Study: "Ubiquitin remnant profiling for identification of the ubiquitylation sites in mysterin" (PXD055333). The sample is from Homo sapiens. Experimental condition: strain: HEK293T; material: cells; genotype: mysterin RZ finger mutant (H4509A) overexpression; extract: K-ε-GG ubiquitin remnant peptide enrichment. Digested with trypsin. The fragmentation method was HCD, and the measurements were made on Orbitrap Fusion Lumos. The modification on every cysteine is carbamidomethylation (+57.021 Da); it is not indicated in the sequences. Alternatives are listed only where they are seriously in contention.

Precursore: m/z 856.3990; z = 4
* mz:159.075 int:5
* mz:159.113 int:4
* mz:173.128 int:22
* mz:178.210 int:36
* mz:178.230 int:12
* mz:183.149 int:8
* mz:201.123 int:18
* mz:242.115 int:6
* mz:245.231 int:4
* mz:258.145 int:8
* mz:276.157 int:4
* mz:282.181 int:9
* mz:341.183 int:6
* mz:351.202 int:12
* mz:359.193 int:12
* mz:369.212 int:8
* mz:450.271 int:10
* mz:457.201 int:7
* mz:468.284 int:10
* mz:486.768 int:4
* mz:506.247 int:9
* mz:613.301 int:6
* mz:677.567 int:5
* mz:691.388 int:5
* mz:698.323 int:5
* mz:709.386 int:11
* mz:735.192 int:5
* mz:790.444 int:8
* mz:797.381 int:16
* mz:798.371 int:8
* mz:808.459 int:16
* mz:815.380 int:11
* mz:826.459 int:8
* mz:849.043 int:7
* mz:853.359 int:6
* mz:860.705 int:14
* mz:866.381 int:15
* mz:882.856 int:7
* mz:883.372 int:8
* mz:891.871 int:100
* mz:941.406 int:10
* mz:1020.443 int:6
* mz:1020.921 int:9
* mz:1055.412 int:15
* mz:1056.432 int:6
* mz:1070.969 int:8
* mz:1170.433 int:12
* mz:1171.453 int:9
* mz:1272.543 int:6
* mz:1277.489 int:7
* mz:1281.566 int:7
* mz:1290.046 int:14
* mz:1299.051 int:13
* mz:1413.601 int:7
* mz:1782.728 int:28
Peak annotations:
276.157  y(2)
506.247  y(4)
853.359  y(7)
1055.412  y(9)
1170.433  y(10)
1782.728  y(15)
891.871  y(15)(2+)
941.406  y(16)(2+)
1020.443  y(18)(2+)
1070.969  y(19)(2+)
1299.051  y(24)(2+)
866.381  y(24)(3+)
201.123  b(2)
258.145  b(3)
359.193  b(4)
826.459  b(9)
882.856  y(15)-H2O(2+)
883.372  y(15)-NH3(2+)
1290.046  y(24)-H2O(2+)
341.183  b(4)-H2O
709.386  b(8)-H2O
808.459  b(9)-H2O
173.128  a(2)
159.075  internal GT
242.115  internal PGS
282.181  internal PIA
369.212  internal GTPI
457.201  internal PGSTN
468.284  internal PIASV
Peptide: TVGTPIASVPGSTNTGTVPGSEK(gg)DSDSMETEEK 90%
Molecular formula: C139H228N38O60S; Precursor mass error: -0.3 ppm; Cleavages seen: 13 of 32; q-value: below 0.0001; Observed mass: 3421.567 Da; Stretches of unproven order: T1-V2, P5-V9, P10-N14, G16-T17, P19-K23, S25-D26, S27-E29, T30-E31, E32-K33